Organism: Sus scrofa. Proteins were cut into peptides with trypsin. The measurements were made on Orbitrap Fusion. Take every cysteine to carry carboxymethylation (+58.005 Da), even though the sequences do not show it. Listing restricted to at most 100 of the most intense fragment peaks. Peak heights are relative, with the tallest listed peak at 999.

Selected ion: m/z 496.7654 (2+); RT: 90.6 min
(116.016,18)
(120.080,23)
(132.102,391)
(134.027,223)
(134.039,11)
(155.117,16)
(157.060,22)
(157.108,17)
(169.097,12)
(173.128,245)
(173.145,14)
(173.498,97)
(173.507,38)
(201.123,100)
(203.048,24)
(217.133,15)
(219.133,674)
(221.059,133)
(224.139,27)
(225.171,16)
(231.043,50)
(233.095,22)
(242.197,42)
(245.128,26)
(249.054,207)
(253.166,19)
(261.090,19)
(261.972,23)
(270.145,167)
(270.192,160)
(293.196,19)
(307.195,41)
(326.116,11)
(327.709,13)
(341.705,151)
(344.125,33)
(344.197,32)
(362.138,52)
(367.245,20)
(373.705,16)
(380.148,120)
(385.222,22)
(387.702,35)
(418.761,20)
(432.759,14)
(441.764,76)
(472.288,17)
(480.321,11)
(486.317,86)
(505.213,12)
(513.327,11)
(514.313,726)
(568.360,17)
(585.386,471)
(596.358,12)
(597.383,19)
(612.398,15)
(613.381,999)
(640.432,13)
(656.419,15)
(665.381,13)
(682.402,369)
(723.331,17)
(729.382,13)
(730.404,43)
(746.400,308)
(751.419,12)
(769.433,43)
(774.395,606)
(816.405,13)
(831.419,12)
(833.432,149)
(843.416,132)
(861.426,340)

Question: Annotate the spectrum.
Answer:
132.102 y1 +I
219.133 y2 +S
380.148 y3 +C
723.331 y6 +PFV
270.192 b2 +RL
367.245 b3 +P
514.313 b4 +F
613.381 b5 +V
307.195 b5^2
774.395 b6 +C
387.702 b6^2
861.426 b7 +S
201.123 y2-H2O
362.138 y3-H2O
253.166 b2-NH3
596.358 b5-NH3
843.416 b7-H2O
242.197 a2
486.317 a4
585.386 a5
746.400 a6
833.432 a7
217.133 int PF-CO
221.059 int CS-CO
231.043 int CS-H2O
233.095 int VC-CO
245.128 int PF
249.054 int CS
261.090 int VC
344.197 int PFV
505.213 int PFVC
120.080 F immonium

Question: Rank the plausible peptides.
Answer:
- RLPFVCSI (prob. 99%)

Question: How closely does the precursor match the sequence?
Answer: The mass error is +0.2 ppm, as the calculated m/z is 496.7653.

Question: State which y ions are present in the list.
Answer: y1, y2, y3 and y6.